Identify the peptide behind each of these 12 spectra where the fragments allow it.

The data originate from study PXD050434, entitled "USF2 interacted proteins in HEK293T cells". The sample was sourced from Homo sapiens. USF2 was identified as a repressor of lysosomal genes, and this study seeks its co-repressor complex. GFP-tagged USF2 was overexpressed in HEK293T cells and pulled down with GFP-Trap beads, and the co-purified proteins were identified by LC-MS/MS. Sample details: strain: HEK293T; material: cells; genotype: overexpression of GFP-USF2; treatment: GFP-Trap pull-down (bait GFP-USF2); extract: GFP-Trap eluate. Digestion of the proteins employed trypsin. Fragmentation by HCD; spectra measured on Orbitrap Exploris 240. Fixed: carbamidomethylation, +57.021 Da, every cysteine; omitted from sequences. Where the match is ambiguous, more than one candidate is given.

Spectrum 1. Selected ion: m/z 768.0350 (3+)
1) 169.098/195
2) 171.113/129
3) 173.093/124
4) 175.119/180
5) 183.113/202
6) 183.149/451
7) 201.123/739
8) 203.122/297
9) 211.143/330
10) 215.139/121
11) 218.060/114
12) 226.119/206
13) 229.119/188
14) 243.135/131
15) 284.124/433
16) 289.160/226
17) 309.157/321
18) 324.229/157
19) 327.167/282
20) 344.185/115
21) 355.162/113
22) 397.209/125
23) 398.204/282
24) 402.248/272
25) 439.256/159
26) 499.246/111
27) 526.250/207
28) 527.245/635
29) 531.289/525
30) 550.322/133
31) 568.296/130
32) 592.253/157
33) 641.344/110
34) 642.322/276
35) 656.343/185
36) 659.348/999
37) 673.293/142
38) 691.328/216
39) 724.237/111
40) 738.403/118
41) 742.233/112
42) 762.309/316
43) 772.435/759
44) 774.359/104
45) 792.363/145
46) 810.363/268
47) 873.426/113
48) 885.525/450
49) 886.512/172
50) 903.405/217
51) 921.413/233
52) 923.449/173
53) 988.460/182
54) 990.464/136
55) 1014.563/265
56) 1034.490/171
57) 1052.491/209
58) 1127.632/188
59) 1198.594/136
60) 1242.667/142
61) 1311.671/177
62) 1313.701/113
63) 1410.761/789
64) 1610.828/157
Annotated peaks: 175.119 y1 +R | 289.160 y2 +N | 402.248 y3 +L | 531.289 y4 +E | 659.348 y5 +Q | 772.435 y6 +L | 885.525 y7 +L | 1014.563 y8 +E | 1127.632 y9 +L | 1242.667 y10 +D | 923.449 y16++ | 641.344 y5-H2O | 642.322 y5-NH3 | 1311.671 y11-H2O | 656.343 y11-H2O++
Call: EMVPGQEDSSDLELLQELNR
How sure: confident, 98%
Also possible: none in contention
Precursor error: +1.6 ppm
Share of listed intensity explained: 31%
Precursor neutral mass: 2301.083 Da
Residues the ladder does not order: E1-P4, G5-S10

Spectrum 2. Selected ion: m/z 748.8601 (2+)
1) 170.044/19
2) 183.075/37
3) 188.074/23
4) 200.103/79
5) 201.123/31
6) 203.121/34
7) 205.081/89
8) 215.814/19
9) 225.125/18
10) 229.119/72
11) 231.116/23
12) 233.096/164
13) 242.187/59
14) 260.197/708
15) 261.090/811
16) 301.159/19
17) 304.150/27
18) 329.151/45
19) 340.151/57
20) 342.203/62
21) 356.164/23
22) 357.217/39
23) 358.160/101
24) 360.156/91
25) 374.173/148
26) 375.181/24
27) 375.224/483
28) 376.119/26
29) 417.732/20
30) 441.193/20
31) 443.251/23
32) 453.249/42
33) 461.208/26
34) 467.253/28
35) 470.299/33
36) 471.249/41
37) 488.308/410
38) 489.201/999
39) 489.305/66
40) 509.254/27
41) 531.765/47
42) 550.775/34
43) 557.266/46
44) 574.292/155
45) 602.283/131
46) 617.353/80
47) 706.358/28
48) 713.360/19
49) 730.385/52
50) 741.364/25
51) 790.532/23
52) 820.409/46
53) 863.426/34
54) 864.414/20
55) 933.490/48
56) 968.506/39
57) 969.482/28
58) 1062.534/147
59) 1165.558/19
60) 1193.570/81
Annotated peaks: 205.081 y2 +GE | 304.150 y3 +V | 200.103 b2 +AQ | 706.358 b6 | 820.409 b7 +N | 933.490 b8 +L | 467.253 b8++ | 1062.534 b9 +E | 531.765 b9++ | 1193.570 b10 +M | 183.075 b2-NH3
Call: AQLQQHNLEMVGE
How sure: likely, 65%
Also possible: none in contention
Precursor neutral mass: 1495.706 Da

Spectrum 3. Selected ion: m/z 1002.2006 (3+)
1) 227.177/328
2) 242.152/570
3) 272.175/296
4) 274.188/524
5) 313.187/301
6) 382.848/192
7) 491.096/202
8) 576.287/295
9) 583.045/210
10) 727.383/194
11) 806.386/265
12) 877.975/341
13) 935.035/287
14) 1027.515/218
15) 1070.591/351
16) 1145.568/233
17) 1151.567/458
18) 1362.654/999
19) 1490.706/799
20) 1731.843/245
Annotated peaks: 272.175 y2 +PR | 806.386 y6 | 1151.567 y9 +PTF | 576.287 y9++ | 1362.654 y11 +PN | 1490.706 y13 +GA | 242.152 b2 +IQ | 313.187 b3 +A | 227.177 internal LL
Call: IQAIELFMLLDLLGAPNPTFYSHFPR via the M+1 peak
How sure: probable, 90%
Also possible: none in contention
Share of listed intensity explained: 59%
Precursor neutral mass: 3003.580 Da (M+1 peak)
Residues the ladder does not order: I1-Q2, I4-L13, G14-A15, P16-N17, P18-F20, Y21-F24, P25-R26

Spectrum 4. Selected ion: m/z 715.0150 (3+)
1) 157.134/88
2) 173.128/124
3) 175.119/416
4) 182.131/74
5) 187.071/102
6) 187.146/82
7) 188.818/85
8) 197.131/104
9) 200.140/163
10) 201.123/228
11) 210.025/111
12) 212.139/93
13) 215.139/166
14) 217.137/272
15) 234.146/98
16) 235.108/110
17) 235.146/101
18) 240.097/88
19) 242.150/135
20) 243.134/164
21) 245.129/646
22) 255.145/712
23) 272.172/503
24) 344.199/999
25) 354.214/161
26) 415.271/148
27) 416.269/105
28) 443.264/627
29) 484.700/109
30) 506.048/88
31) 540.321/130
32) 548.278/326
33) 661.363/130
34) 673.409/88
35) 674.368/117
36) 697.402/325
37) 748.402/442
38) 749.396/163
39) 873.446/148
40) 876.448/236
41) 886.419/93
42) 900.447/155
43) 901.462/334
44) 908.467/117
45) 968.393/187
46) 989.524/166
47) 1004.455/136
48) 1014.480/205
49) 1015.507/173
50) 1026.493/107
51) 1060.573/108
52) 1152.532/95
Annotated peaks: 175.119 y1 +R | 548.278 y5 | 661.363 y6 +I | 748.402 y7 +S | 876.448 y8 +Q | 989.524 y9 +L | 1060.573 y10 +A | 245.129 b2 +ML | 968.393 b8 | 1152.532 b10 +IA | 217.137 a2 | 242.150 internal GIA
Call: MLSCYQQGIALQSITGSQR via the M+2 peak
How sure: likely, 80%
Also possible: none in contention
Precursor neutral mass: 2142.023 Da (M+2 peak)

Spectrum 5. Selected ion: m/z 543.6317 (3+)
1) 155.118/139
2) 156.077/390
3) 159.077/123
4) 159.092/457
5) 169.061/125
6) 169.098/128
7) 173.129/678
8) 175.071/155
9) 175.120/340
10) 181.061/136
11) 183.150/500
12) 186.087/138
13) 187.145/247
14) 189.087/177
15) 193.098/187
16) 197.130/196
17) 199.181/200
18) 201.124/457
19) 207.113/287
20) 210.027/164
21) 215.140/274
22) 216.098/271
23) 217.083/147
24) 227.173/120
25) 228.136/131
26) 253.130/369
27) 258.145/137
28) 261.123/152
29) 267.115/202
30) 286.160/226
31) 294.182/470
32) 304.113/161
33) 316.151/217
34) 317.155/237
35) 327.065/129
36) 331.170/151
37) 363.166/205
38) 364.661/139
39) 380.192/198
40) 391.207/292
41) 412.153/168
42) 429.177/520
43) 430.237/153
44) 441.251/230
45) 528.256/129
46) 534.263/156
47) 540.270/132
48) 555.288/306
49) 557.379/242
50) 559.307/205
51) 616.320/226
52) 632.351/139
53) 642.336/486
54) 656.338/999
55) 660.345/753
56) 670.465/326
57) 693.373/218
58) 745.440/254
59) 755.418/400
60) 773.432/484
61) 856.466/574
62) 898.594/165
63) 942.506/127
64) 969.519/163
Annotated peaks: 294.182 y2 +FK | 441.251 y3 +F | 555.288 y4 +N | 656.338 y5 +T | 755.418 y6 +V | 856.466 y7 +T | 391.207 b3 +SFR | 559.307 b5 +PA | 660.345 b6 +T | 773.432 b7 +L | 642.336 b6-H2O | 207.113 a2 | 632.351 a6 | 745.440 a7 | 363.166 internal TNF
Call: SFRPATLTVTNFFK
How sure: confident, 99%
Also possible: none in contention
Precursor error: +0.6 ppm
Share of listed intensity explained: 36%
Precursor neutral mass: 1627.873 Da
Residues the ladder does not order: S1-R3, P4-A5, F13-K14

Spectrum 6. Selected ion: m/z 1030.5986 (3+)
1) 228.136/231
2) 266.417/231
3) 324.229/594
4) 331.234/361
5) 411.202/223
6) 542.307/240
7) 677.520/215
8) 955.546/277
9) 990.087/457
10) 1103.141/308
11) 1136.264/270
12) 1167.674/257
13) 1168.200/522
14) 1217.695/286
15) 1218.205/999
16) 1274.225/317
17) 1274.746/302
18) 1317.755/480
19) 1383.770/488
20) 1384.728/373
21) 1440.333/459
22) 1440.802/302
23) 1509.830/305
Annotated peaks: 331.234 y3 +AIK | 955.546 y9 | 1509.830 y15 | 1103.141 y21++ | 1167.674 y22++ +E | 1218.205 y23++ +T | 1274.746 y24++ +L | 1383.770 y26++ +MS | 1440.333 y27++ +L | 324.229 b3 +LPL | 542.307 b5 +MS
Call: LPLMSLTELLN[Deamidated]VVRPSGLLSPDAILDAIK
How sure: likely, 65%
Also possible: LPLMSLTELLNVVRPSGLLSPDAILDAIK via the M+1 peak (unlikely, 10%)
Precursor neutral mass: 3088.774 Da

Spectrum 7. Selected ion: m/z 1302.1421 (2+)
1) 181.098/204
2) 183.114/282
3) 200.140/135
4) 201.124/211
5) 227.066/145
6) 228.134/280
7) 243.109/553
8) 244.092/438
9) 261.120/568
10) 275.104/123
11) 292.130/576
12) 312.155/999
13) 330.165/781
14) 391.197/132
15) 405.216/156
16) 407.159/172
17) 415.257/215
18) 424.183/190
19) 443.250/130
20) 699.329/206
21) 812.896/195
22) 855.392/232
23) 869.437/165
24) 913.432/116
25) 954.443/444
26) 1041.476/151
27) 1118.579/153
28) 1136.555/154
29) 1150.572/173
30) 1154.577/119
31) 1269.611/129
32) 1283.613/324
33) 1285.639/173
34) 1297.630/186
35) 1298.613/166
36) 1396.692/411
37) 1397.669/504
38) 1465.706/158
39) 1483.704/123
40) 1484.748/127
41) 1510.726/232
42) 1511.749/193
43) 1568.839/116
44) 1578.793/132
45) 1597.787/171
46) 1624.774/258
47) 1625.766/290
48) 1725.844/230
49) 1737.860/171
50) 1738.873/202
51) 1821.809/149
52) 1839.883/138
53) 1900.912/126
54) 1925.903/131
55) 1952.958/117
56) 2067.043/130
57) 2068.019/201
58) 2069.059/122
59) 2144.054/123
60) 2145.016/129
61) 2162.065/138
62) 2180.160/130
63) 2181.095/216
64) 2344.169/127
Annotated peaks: 261.120 y2 +QN | 424.183 y3 +Y | 201.124 b2 +LS | 330.165 b3 +E | 443.250 b4 +I | 1150.572 b10 | 1297.630 b11 +F | 1396.692 b12 +V | 1483.704 b13 +S | 1725.844 b15 +LE | 1839.883 b16 +N | 1952.958 b17 +L | 2067.043 b18 +N | 243.109 y2-H2O | 244.092 y2-NH3 | 407.159 y3-NH3 | 2144.054 y18-NH3 | 183.114 b2-H2O | 312.155 b3-H2O | 1465.706 b13-H2O | 1578.793 b14-H2O | 2162.065 b19-H2O | 415.257 a4 | 391.197 internal NLY | 405.216 internal LYQ
Call: LSEIPIEACHFVSLENLNLYQN
How sure: confident, 99%
Also possible: none in contention
Precursor error: -1.6 ppm
Share of listed intensity explained: 47%
Precursor neutral mass: 2602.270 Da
Residues the ladder does not order: L1-S2, P5-H10, L14-E15, Q21-N22

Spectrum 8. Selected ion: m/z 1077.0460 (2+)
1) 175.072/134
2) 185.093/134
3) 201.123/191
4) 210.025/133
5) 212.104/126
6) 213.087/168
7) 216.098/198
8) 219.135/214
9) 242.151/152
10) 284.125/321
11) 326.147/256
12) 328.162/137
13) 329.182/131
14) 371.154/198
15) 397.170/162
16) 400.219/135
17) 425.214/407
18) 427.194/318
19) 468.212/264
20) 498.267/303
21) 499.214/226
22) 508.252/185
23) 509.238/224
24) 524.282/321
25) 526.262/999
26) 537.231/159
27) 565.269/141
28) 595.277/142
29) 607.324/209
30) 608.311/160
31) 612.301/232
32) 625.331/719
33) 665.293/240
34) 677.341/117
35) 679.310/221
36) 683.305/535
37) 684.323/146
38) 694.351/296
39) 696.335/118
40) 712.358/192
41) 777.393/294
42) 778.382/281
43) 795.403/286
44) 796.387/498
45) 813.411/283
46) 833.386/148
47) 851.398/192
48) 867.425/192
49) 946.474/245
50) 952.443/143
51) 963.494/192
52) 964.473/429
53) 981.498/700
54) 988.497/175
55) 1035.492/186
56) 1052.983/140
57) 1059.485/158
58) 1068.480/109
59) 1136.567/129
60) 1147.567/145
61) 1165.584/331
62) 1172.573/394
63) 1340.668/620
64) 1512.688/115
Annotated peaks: 219.135 y2 +SL | 988.497 y10 | 1172.573 y12 +PS | 1340.668 y14 +PA | 427.194 b4 | 526.262 b5 +V | 625.331 b6 +V | 712.358 b7 +S | 813.411 b8 +T | 981.498 b10 +PA | 1165.584 b12 +PS | 201.123 y2-H2O | 508.252 b5-H2O | 509.238 b5-NH3 | 607.324 b6-H2O | 694.351 b7-H2O | 795.403 b8-H2O | 796.387 b8-NH3 | 963.494 b10-H2O | 964.473 b10-NH3 | 1147.567 b12-H2O | 498.267 a5 | 175.072 internal SS | 185.093 internal PS | 212.104 internal PN | 213.087 internal PD | 216.098 internal SQ | 242.151 internal QL | 284.125 internal PDA | 326.147 internal PNN | 328.162 internal NNV | 329.182 internal SQL | 371.154 internal SPDA | 397.170 internal PSPD | 400.219 internal NVVS | 425.214 internal PNNV | 468.212 internal PSPDA | 499.214 internal PDASQ | 524.282 internal PNNVV | 612.301 internal PDASQL
Call: TPNNVVSTPAPSPDASQLASSL
How sure: probable, 90%
Also possible: none in contention
Precursor error: +5.9 ppm
Share of listed intensity explained: 72%
Precursor neutral mass: 2152.077 Da
Residues the ladder does not order: T1-N4, P9-A10, P11-S12, P13-S20, S21-L22

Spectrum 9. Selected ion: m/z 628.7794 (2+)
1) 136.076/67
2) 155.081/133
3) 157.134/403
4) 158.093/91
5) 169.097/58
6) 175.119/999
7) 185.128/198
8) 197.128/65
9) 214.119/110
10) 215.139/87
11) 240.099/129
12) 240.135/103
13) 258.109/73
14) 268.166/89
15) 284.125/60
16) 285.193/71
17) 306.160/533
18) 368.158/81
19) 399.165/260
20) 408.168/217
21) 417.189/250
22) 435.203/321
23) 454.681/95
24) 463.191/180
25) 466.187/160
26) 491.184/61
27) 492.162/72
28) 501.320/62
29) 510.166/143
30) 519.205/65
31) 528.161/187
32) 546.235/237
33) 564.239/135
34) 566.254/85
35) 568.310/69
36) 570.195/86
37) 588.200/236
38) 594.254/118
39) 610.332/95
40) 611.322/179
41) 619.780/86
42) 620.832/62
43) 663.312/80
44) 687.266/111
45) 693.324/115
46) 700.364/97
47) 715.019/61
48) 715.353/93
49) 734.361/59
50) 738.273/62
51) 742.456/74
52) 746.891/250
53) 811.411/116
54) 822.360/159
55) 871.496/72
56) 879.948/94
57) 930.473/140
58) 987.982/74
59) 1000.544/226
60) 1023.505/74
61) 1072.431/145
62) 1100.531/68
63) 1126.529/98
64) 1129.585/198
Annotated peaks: 175.119 y1 +R | 306.160 y2 +M | 435.203 y3 +E | 564.239 y4 +E | 663.312 y5 +V | 1072.431 y8 +E[Cation:Al]QQ | 185.128 b2 +AL | 466.187 b4 +E[Cation:Al]Q | 822.360 b7 +QVE | 158.093 y1-NH3 | 417.189 y3-H2O | 546.235 y4-H2O | 157.134 a2 | 619.780 precursor-H2O++
Call: ALEQQVEEMR and an aluminium ion in place of three protons (+23.958 Da), position not fixed by the fragments
How sure: probable, 90%
Also possible: none in contention
Precursor neutral mass: 1255.544 Da

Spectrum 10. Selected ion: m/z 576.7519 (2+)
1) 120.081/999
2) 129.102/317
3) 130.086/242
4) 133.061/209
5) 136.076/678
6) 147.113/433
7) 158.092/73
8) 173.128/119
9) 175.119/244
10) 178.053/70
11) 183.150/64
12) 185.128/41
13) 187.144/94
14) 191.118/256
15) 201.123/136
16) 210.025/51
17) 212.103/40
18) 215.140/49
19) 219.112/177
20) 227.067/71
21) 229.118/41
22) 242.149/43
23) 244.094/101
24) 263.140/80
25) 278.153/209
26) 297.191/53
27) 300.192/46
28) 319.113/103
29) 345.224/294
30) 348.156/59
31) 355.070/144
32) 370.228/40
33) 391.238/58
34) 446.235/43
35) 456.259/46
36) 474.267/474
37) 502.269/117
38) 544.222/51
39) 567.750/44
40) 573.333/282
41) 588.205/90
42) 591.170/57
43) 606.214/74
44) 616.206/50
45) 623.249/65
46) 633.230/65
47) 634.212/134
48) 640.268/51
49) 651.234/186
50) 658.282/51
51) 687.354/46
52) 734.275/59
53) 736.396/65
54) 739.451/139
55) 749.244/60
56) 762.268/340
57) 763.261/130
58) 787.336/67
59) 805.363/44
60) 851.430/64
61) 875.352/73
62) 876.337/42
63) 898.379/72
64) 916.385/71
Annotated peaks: 147.113 y1 +K | 278.153 y2 +M | 391.238 y3 +I | 658.282 y5 +D[Cation:Al]Q | 219.112 b2 +FA | 348.156 b3 +E | 634.212 b5 +FD[Cation:Al] | 762.268 b6 +Q | 875.352 b7 +I | 129.102 y1-H2O | 130.086 y1-NH3 | 502.269 y4-NH3 | 640.268 y5-H2O | 787.336 y6-H2O | 916.385 y7-H2O | 616.206 b5-H2O | 191.118 a2 | 606.214 a5 | 734.275 a6 | 567.750 precursor-H2O++ | 120.081 immonium F
Call: FAEFDQIMK, carrying an aluminium ion in place of three protons (+23.958 Da) at an undetermined site
How sure: probable, 90%
Also possible: none in contention
Precursor neutral mass: 1151.489 Da

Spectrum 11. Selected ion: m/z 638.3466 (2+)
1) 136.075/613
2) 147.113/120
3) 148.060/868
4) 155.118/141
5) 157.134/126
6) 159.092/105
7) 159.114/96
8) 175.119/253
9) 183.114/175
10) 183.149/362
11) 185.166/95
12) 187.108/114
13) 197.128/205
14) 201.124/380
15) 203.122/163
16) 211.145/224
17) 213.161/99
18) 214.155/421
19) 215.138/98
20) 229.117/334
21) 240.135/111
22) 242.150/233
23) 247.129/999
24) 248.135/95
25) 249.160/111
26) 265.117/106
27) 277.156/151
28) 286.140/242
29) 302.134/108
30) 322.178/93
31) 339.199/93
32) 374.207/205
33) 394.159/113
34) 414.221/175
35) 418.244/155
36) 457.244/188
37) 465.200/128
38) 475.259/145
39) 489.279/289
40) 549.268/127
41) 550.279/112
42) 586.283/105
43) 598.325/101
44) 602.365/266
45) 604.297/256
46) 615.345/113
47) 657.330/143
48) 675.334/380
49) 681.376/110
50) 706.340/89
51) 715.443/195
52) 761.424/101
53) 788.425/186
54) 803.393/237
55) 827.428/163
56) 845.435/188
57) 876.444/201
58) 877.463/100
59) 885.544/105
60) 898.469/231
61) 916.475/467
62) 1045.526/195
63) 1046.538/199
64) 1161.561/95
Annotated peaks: 148.060 y1 +E | 247.129 y2 +V | 242.150 b2 +QL | 339.199 b3 +P | 615.345 b5 +IY | 845.435 b7 +TE | 916.475 b8 +A | 229.117 y2-H2O | 322.178 b3-NH3 | 598.325 b5-NH3 | 827.428 b7-H2O | 898.469 b8-H2O | 214.155 a2 | 302.134 internal TEA | 374.207 internal PIY | 394.159 internal YTE | 465.200 internal YTEA | 604.297 internal PIYTE | 675.334 internal PIYTEA | 136.075 immonium Y
Call: QLPIYTEAIVE
How sure: confident, 99%
Also possible: none in contention
Precursor error: +2.2 ppm
Share of listed intensity explained: 46%
Precursor neutral mass: 1274.679 Da
Residues the ladder does not order: Q1-L2, I4-Y5, T6-E7

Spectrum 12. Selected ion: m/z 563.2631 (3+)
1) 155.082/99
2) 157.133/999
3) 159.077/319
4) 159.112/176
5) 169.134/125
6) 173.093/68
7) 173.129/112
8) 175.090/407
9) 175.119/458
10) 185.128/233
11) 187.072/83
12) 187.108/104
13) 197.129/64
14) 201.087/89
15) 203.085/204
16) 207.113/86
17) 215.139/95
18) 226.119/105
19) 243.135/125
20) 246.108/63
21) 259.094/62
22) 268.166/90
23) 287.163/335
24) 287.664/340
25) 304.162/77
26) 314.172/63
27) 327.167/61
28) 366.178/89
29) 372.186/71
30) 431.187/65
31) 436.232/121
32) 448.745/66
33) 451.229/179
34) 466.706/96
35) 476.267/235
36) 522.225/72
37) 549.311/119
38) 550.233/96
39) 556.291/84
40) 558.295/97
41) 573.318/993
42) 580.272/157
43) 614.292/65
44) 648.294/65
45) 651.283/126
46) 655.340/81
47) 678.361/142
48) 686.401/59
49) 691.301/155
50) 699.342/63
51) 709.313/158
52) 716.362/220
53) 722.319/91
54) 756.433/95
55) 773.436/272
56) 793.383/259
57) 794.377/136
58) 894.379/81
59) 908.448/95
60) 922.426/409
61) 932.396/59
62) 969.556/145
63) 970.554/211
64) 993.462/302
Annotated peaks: 175.119 y1 +R | 304.162 y2 +E | 451.229 y3 +F | 226.119 y3++ | 580.272 y4 +E | 431.187 y6++ +KE[Cation:Al] | 932.396 y7 +A | 466.706 y7++ | 185.128 b2 +AL | 314.172 b3 +E | 522.225 y8-H2O++ | 157.133 a2
Call: ALEEALEAKEEFER plus an aluminium ion in place of three protons (+23.958 Da), site not determined
How sure: probable, 90%
Also possible: none in contention
Precursor neutral mass: 1686.767 Da